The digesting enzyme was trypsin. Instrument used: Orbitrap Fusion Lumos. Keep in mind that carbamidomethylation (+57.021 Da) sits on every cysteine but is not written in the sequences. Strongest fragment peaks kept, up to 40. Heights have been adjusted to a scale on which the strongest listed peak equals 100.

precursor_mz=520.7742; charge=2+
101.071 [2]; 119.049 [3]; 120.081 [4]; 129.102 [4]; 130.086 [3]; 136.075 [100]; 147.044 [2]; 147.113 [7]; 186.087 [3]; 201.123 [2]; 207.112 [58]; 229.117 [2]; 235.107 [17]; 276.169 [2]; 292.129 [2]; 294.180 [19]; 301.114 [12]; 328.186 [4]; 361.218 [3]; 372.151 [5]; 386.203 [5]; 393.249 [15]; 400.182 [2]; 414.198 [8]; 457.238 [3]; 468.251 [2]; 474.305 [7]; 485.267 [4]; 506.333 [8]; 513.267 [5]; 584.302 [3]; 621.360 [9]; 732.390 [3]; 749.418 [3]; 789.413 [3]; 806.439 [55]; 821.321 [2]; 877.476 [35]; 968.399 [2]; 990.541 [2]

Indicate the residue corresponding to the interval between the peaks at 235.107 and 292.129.
Spacing 57.022 -> glycine (G), residue mass 57.021.

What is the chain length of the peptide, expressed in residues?
Length: 9 residues.

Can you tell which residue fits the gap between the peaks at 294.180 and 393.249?
Between the peaks lies a gap of 99.069, matching valine (V), for which the residue mass is 99.068.

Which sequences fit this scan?
YAGQDIVFK (99%)

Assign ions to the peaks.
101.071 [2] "immonium Q"; 119.049 [3] "unknown"; 120.081 [4] "immonium F"; 129.102 [4] "y1-H2O"; 130.086 [3] "y1-NH3"; 136.075 [100] "immonium Y"; 147.044 [2] "unknown"; 147.113 [7] "y1"; 186.087 [3] "internal GQ"; 201.123 [2] "internal DI-CO"; 207.112 [58] "a2"; 229.117 [2] "internal DI"; 235.107 [17] "b2"; 276.169 [2] "y2-H2O"; 292.129 [2] "b3"; 294.180 [19] "y2"; 301.114 [12] "internal GQD"; 328.186 [4] "internal DIV"; 361.218 [3] "unknown"; 372.151 [5] "internal AGQD"; 386.203 [5] "unknown"; 393.249 [15] "y3"; 400.182 [2] "unknown"; 414.198 [8] "internal GQDI"; 457.238 [3] "unknown"; 468.251 [2] "unknown"; 474.305 [7] "unknown"; 485.267 [4] "unknown"; 506.333 [8] "y4"; 513.267 [5] "unknown"; 584.302 [3] "unknown"; 621.360 [9] "y5"; 732.390 [3] "y6-NH3"; 749.418 [3] "y6"; 789.413 [3] "y7-NH3"; 806.439 [55] "y7"; 821.321 [2] "unknown"; 877.476 [35] "y8"; 968.399 [2] "unknown"; 990.541 [2] "unknown"

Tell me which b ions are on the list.
b2 and b3.

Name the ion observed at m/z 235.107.
Ion: b2. m/z: 235.107. Corresponds to the first 2 residues (YA), charge 1+.

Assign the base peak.
m/z: 136.075 | Ion: immonium Y | Description: the immonium ion of tyrosine

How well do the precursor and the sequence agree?
The deviation from the calculated m/z of 520.7742 is 0.0 ppm.